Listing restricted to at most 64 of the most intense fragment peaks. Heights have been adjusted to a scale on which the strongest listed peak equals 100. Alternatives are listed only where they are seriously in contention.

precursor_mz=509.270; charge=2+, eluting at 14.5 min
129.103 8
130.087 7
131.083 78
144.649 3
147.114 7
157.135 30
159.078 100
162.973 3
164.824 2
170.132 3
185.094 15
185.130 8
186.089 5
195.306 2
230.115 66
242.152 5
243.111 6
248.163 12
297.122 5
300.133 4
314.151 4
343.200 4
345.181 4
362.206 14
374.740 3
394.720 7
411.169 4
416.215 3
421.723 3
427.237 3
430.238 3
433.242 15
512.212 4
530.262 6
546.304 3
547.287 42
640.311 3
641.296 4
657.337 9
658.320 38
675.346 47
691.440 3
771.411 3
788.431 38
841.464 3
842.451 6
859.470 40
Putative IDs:
#1 SAALQNANTK (prob. 0.99)
Modified residues: none
Elemental formula: C41H72N14O16
Calculated monoisotopic mass: 1016.5251 Da
Matched intensity: 92%
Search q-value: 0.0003
Labelled peaks: {"147.11": "y1", "248.16": "y2", "362.21": "y3", "433.24": "y4", "547.29": "y5", "675.35": "y6", "788.43": "y7", "394.72": "y7++", "859.47": "y8", "430.24": "y8++", "159.08": "b2", "230.12": "b3", "343.20": "b4", "129.10": "y1-H2O", "130.09": "y1-NH3", "345.18": "y3-NH3", "416.22": "y4-NH3", "530.26": "y5-NH3", "657.34": "y6-H2O", "658.32": "y6-NH3", "771.41": "y7-NH3", "841.46": "y8-H2O", "842.45": "y8-NH3", "421.72": "y8-NH3++", "131.08": "a2", "157.14": "AL-CO internal", "185.13": "AL internal", "186.09": "NA internal", "242.15": "LQ internal", "243.11": "QN internal", "300.13": "NAN internal", "314.15": "QNA internal", "427.24": "ALQN internal"}

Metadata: Proteins were proteolysed with trypsin. Peptides were fragmented with HCD and the spectra were recorded on Orbitrap Exploris 480.